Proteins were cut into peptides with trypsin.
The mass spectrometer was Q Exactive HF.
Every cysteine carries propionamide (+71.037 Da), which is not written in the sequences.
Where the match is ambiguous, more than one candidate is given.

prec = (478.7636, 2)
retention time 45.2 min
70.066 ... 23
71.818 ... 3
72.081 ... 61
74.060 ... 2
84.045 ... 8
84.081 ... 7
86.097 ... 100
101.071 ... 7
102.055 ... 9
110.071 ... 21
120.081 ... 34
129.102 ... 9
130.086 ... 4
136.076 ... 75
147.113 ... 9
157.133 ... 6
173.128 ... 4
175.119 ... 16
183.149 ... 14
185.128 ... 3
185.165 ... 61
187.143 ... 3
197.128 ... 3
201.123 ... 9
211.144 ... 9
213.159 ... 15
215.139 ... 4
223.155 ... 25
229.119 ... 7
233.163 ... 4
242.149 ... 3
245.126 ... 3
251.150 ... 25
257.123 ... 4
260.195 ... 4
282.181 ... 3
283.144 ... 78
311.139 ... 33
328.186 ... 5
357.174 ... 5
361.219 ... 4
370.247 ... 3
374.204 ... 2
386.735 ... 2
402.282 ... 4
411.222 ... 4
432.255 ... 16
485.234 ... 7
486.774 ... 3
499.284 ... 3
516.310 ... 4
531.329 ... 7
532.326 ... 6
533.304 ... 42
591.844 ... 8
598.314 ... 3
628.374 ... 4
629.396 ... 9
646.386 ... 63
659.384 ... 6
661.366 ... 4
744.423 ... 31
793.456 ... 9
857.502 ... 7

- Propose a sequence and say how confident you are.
  YFLTAVSR (0.99)

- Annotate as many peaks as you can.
  - Imm-V, 72.081
- Imm-T, 74.060
- Imm-L/I, 86.097
- Imm-F, 120.081
- Imm-Y, 136.076
- y1, 175.119
- int(LT-CO), 187.143
- int(LT-H2O), 197.128
- int(LT), 215.139
- y2-NH3, 245.126
- a2, 283.144
- b2, 311.139
- y3, 361.219
- y4, 432.255
- y5, 533.304
- y6-H2O, 628.374
- y6, 646.386
- y7, 793.456

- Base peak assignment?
  mz=86.097; ion=Imm-L/I; description=the immonium ion of leucine or isoleucine